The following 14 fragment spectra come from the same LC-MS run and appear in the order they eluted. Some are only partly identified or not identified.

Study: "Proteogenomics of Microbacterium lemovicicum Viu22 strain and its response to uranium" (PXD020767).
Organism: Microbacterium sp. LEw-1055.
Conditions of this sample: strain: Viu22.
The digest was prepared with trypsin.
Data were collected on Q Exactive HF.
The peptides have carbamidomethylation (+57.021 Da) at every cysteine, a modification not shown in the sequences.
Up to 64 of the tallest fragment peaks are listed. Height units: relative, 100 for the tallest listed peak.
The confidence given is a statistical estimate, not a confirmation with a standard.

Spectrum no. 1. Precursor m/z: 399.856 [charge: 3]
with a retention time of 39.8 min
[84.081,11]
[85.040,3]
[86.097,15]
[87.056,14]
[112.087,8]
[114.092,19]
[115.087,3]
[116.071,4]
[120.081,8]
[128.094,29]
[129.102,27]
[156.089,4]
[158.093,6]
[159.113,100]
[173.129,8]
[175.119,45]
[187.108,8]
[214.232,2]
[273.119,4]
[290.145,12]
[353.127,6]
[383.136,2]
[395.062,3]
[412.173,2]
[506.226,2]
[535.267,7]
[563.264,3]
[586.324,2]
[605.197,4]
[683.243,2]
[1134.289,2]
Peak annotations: nothing assigned
Putative peptide: unassigned

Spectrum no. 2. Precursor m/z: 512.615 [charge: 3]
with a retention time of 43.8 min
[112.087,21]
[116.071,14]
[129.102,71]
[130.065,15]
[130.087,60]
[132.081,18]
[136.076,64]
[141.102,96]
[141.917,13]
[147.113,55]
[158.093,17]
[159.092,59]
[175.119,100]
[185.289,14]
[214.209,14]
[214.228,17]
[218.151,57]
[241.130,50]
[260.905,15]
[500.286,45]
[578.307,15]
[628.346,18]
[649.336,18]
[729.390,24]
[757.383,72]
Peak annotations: immonium R-NH3 112.09, immonium Y 136.08, y1-NH3 158.09, y1 175.12, b2-NH3 241.13, b4 500.29, y4-NH3 578.31, b5 628.35, y5-NH3 649.34, a6 729.39, b6 757.38
Putative peptide: TRLEQEIATYRR
Certainty: 90%
Other contenders: none
Modifications: none | Calculated monoisotopic mass: 1534.8216 Da | Bond coverage: 4 of 11

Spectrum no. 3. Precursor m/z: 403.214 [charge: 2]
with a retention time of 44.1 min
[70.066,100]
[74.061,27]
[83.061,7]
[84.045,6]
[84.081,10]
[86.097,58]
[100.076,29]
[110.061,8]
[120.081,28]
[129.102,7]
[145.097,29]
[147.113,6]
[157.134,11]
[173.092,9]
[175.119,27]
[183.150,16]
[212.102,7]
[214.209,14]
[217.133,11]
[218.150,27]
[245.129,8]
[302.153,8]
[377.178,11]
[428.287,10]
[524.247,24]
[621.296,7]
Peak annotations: nothing assigned
Putative peptide: unidentified

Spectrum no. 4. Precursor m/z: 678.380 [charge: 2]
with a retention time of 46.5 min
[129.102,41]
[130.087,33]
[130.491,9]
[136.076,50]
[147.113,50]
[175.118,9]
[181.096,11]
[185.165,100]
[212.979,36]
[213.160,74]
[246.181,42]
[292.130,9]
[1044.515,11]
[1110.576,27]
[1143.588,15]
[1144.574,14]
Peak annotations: y1-H2O 129.10, y1-NH3 130.09, y1 147.11, a2 185.17, b2 213.16, y2 246.18, b10 1110.58, y10 1143.59
Putative peptide: VIVSVPREDDVK
Certainty: 90%
Other contenders: none
Modifications: none | Calculated monoisotopic mass: 1354.7456 Da | Bond coverage: 3 of 11

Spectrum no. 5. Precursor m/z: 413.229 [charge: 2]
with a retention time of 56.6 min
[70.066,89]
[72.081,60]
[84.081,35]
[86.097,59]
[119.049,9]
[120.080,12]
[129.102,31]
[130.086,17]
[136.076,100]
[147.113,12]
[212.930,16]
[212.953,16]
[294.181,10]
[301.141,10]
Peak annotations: immonium P 70.07, immonium K-NH3 84.08, immonium L/I 86.10, immonium F 120.08, y1-H2O 129.10, y1-NH3 130.09, immonium Y 136.08, y1 147.11, y2 294.18
Putative peptide: YPGTLFK
Certainty: 35%
Other contenders: none

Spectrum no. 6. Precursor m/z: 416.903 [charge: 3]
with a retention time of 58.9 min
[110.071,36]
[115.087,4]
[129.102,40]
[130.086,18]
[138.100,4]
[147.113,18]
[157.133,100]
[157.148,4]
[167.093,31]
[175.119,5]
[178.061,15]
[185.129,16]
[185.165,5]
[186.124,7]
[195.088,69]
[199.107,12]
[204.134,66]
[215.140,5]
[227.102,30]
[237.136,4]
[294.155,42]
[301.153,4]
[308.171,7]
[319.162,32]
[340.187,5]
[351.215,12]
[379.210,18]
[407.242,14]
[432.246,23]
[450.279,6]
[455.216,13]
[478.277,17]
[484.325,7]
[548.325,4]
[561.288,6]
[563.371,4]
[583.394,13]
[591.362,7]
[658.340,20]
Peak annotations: nothing assigned
Putative peptide: not identified

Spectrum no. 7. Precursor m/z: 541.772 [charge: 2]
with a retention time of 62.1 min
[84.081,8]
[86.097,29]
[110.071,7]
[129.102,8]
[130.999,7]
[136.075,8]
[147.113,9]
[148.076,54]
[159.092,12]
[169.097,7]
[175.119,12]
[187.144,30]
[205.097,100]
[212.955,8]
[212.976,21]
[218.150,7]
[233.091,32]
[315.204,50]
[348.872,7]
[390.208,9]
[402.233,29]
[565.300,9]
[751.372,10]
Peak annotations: nothing assigned
Putative peptide: unidentified

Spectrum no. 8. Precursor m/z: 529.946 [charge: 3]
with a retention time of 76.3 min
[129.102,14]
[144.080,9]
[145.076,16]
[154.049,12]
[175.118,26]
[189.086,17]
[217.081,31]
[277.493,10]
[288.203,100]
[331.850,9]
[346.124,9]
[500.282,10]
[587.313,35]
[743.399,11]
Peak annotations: y1 175.12, a2 189.09, b2 217.08, y2 288.20, b3 346.12, y4 500.28, y5 587.31, y7 743.40
Putative peptide: SEEILTATGVSPDLR
Certainty: 99%
Other contenders: none
Modifications: none | Calculated monoisotopic mass: 1586.8152 Da | Bond coverage: 7 of 14

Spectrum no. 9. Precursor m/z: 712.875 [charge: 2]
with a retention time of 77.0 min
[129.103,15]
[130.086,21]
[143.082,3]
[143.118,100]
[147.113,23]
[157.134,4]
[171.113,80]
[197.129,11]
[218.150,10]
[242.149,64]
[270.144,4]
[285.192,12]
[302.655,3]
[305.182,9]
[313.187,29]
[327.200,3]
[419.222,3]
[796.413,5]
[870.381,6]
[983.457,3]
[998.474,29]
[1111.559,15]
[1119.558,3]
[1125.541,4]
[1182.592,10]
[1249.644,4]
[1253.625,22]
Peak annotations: nothing assigned
Putative peptide: no peptide assigned

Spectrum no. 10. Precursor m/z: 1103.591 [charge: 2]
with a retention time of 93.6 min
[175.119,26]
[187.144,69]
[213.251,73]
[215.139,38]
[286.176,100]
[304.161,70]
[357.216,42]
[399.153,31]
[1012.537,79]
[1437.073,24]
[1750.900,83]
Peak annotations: y1 175.12, a2 187.14, b2 215.14, b3 286.18, y2 304.16, b4 357.22, int(PDAD) 399.15, y9 1012.54, y16 1750.90
Putative peptide: TIAAVPDADVIQPGVQVIDER
Certainty: 90%
Other contenders: none
Modifications: none | Calculated monoisotopic mass: 2205.1641 Da | Bond coverage: 7 of 20

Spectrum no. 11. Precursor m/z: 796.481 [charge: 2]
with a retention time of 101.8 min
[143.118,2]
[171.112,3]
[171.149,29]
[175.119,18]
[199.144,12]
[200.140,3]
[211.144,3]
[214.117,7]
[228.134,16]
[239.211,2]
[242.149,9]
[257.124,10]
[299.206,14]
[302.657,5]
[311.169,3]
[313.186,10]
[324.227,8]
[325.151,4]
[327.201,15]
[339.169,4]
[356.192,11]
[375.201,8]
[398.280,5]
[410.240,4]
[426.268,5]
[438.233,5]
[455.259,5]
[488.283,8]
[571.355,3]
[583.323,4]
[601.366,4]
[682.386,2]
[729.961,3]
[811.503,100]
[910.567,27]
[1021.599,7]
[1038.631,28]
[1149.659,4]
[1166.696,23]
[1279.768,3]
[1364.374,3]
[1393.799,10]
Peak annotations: int(GL-CO) 143.12, int(GL) 171.11, a2 171.15, y1 175.12, b2 199.14, int(QV-CO) 200.14, int(PL) 211.14, int(VGG) 214.12, int(QV) 228.13, int(LQ) 242.15, int(QQ) 257.12, b4 313.19, int(PLL) 324.23, int(VGGL) 327.20, int(QQV) 356.19, y3 375.20, b5 426.27, y4 488.28, y5 601.37, b7 682.39, y7 811.50, y8 910.57, y9-NH3 1021.60, y9 1038.63, y10-NH3 1149.66, y10 1166.70, y11 1279.77, y13 1393.80
Putative peptide: VVGGLQQVPLLLAER
Certainty: 99%
Other contenders: none
Modifications: none | Calculated monoisotopic mass: 1590.9457 Da | Bond coverage: 10 of 14

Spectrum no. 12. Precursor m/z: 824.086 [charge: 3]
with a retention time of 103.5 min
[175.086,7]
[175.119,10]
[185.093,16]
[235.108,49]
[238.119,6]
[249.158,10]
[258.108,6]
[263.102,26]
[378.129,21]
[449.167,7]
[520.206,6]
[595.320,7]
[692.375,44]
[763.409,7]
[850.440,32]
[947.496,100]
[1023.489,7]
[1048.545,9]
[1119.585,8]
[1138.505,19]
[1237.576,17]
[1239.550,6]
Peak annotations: nothing assigned
Putative peptide: unknown
Some peaks fit a peptide that may have been co-isolated: DFDAAFEKVDVIATPSAPTTAFR (3+, m/z 823.75): y1 175.12, b2 263.10, b3 378.13, b4 449.17, b5 520.21, y5 595.32, y6 692.38, y7 763.41, y8 850.44, y9 947.50, y10 1048.55, y11 1119.59, b10 1138.51, b11 1237.58

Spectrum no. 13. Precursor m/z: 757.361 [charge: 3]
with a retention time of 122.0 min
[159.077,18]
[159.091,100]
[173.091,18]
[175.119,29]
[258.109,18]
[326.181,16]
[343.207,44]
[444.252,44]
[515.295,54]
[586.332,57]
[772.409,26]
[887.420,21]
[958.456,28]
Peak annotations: immonium W 159.09, a2 173.09, y1 175.12, int(DAA) 258.11, y3-NH3 326.18, y3 343.21, y4 444.25, y5 515.30, y6 586.33, y7 772.41, y8 887.42, y9 958.46
Putative peptide: AEDGAAALDAAVDAAADWAATPAR
Certainty: 90%
Other contenders: none
Modifications: none | Calculated monoisotopic mass: 2269.0611 Da | Bond coverage: 8 of 23

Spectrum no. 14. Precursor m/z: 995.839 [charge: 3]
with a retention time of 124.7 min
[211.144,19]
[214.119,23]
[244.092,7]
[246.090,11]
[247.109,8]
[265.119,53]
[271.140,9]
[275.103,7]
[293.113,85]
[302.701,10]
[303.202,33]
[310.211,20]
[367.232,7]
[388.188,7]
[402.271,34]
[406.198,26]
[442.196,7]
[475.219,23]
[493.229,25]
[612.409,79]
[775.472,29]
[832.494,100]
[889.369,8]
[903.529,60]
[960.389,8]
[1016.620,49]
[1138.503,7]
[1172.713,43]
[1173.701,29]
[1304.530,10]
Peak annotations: nothing assigned
Putative peptide: no peptide assigned